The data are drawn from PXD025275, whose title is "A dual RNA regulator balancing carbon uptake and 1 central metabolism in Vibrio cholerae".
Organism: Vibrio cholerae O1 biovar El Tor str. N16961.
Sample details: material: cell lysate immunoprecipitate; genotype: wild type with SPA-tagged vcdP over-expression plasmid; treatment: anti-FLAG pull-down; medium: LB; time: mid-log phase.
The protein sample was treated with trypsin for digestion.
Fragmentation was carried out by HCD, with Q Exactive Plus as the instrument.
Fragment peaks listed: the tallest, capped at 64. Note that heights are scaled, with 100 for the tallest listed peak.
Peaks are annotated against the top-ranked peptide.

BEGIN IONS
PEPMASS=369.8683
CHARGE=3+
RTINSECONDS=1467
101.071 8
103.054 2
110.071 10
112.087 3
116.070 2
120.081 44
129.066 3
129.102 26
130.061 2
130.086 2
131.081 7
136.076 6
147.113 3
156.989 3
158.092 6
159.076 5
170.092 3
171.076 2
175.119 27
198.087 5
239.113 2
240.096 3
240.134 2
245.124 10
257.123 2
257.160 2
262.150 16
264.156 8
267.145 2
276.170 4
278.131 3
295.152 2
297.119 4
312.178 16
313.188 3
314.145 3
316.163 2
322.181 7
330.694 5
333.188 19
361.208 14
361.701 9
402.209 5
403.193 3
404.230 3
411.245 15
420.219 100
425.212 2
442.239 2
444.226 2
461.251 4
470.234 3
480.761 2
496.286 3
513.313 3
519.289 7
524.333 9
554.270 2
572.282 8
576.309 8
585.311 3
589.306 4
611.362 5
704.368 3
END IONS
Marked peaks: {"175.119": "y1 +R", "262.150": "y2 +S", "333.188": "y3 +A", "420.219": "y4 +S", "519.289": "y5 +V", "576.309": "y6 +G", "704.368": "y7 +Q", "480.761": "y9++ +KQ", "276.170": "b2 +FK", "404.230": "b3 +Q", "589.306": "b5 +QG", "158.092": "y1-NH3", "245.124": "y2-NH3", "316.163": "y3-NH3", "402.209": "y4-H2O", "403.193": "y4-NH3", "572.282": "b5-NH3", "131.081": "int SA-CO", "159.076": "int SA", "257.123": "int QQ", "257.160": "int KQ", "314.145": "int QQG", "442.239": "int KQQG", "101.071": "imm. Q", "112.087": "imm. R-NH3", "120.081": "imm. F"}
Interpretation: FKQQGVSASR, 99%
Modified residues: none | Calculated mass: 1106.5833 Da | Organism: Vibrio cholerae | Precursor neutral mass: 1106.583 Da | Residues whose order the peaks leave open: none